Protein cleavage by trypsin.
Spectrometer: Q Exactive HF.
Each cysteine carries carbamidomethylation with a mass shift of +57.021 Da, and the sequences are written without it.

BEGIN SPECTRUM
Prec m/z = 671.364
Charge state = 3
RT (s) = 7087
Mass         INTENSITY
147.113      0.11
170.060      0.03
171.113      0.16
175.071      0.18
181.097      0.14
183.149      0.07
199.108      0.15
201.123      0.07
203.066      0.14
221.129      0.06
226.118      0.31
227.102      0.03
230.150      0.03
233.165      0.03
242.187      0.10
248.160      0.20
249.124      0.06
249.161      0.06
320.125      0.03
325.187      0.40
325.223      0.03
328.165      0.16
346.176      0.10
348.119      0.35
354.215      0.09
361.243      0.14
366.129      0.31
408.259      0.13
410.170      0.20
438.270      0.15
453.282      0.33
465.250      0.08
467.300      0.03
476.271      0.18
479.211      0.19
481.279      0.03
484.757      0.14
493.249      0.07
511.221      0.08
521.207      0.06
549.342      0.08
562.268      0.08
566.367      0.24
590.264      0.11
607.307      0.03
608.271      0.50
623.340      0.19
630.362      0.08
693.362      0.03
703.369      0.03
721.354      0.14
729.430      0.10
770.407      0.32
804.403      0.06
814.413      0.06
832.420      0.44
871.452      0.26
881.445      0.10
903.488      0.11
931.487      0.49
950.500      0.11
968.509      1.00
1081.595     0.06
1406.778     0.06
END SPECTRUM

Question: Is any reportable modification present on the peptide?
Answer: No modification to report.

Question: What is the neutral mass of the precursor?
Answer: Subtract 1.00728 from the m/z and multiply the result by 3: 2011.070 Da.

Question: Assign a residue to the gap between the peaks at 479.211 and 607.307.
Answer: A difference of 128.096 is observed; it matches lysine (K), residue mass 128.095.

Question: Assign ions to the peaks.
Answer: 147.11 y1+, 171.11 internal-PT-CO, 175.07 a2+, 181.10 internal-PT-H2O, 199.11 internal-PT, 203.07 b2+, 221.13 internal-TF-CO, 226.12 internal-PQ, 230.15 y2-H2O+, 242.19 internal-LK, 248.16 y2+, 249.12 internal-TF, 325.19 internal-PQV, 328.17 internal-PTF-H2O, 346.18 internal-PTF, 348.12 b3-H2O+, 354.22 internal-KPQ, 361.24 y3+, 366.13 b3+, 410.17 internal-FFD, 438.27 internal-PQVL, 453.28 internal-KPQV, 467.30 internal-LKPQ, 476.27 y4+, 479.21 b4+, 484.76 y8++, 511.22 internal-TFFD, 607.31 b5+, 608.27 internal-PTFFD, 623.34 y5+, 721.35 internal-PTFFDI, 770.41 y6+, 814.41 b7-H2O+, 832.42 b7+, 871.45 y7+, 903.49 a8+, 931.49 b8+, 950.50 y8-H2O+, 968.51 y8+, 1081.60 y9+

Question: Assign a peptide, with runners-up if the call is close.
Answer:
  DSYLKPQVLPTFFDITK 0.99

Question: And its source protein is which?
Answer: glutamate synthase (ferredoxin) (LOC548016, I1N8S9), residues 667 to 683.

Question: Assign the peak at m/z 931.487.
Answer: Ion: b8+. m/z: 931.487. Corresponds to the first 8 residues (DSYLKPQV), charge 1+.

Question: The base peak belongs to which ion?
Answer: mz=968.509; ion=y8+; description=the last 8 residues (PTFFDITK), charge 1+